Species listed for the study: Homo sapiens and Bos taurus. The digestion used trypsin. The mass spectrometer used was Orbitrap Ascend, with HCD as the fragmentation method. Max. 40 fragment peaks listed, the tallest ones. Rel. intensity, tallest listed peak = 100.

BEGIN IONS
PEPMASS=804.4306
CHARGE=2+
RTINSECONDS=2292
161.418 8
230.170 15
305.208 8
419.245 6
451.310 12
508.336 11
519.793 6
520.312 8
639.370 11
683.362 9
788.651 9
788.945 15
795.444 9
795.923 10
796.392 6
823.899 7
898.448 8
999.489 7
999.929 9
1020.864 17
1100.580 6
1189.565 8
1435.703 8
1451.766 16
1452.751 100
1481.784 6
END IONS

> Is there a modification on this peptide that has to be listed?
Yes, specifically a TMTpro tag on the N-terminus and a TMTpro tag on K9.

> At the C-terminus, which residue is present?
Lysine, symbol K.

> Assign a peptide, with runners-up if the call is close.
* (+304.21)-NTYQSAMGK(+304.21) | confident, 99%

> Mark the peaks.
451.310 [y1], 508.336 [y2], 639.370 [y3], 683.362 [b3], 795.923 [precursor-NH3^2], 898.448 [b5]

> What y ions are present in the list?
y1, y2 and y3.